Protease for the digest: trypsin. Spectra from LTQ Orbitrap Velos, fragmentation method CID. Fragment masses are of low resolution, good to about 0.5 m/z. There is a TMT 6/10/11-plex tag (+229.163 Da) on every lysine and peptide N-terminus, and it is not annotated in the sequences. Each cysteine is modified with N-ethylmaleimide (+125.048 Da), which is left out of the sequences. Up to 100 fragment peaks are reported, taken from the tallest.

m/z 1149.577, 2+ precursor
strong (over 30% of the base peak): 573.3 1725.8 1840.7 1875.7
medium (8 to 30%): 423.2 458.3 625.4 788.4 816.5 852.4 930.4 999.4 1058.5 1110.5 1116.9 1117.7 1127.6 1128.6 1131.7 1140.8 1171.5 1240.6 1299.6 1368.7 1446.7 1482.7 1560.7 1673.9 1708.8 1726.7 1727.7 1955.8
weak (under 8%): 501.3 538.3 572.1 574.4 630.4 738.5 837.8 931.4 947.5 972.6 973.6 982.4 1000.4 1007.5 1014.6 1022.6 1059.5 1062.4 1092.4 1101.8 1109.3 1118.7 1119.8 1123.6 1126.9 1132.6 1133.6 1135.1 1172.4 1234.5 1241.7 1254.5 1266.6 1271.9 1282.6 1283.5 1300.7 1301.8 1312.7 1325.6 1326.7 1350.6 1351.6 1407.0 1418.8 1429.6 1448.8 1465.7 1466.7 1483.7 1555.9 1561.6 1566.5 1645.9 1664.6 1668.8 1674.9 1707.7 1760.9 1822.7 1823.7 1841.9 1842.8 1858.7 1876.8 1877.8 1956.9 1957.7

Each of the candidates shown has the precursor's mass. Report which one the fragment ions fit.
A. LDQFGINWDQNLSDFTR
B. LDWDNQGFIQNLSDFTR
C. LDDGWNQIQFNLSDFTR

Option C. Compare the matched b and y ions: 13 for A, 15 for B and 27 for C.

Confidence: secure, 99%
Peak assignments:
423.2	y3
458.3	b2
538.3	y4
573.3	b3
574.4	b3 iso1
625.4	y5
630.4	b4
788.4	a5
816.5	b5
852.4	y7
930.4	b6
931.4	b6 iso1
982.4	y8-NH3
999.4	y8
1000.4	y8 iso1
1058.5	b7
1059.5	b7 iso1
1110.5	y9-NH3
1127.6	y9
1128.6	y9 iso1
1140.8	p-H2O^2
1171.5	b8
1172.4	b8 iso1
1240.6	y10
1241.7	y10 iso1
1282.6	b9-NH3
1299.6	b9
1300.7	b9 iso1
1350.6	y11-H2O
1351.6	y11-NH3
1368.7	y11
1429.6	b10-NH3
1446.7	b10
1465.7	y12-NH3
1466.7	y12-NH3 iso1
1482.7	y12
1483.7	y12 iso1
1560.7	b11
1561.6	b11 iso1
1668.8	y13
1673.9	b12
1674.9	b12 iso1
1707.7	y14-H2O
1708.8	y14-NH3
1725.8	y14
1726.7	y14 iso1
1760.9	b13
1840.7	y15
1841.9	y15 iso1
1875.7	b14
1876.8	b14 iso1
1955.8	y16
1956.9	y16 iso1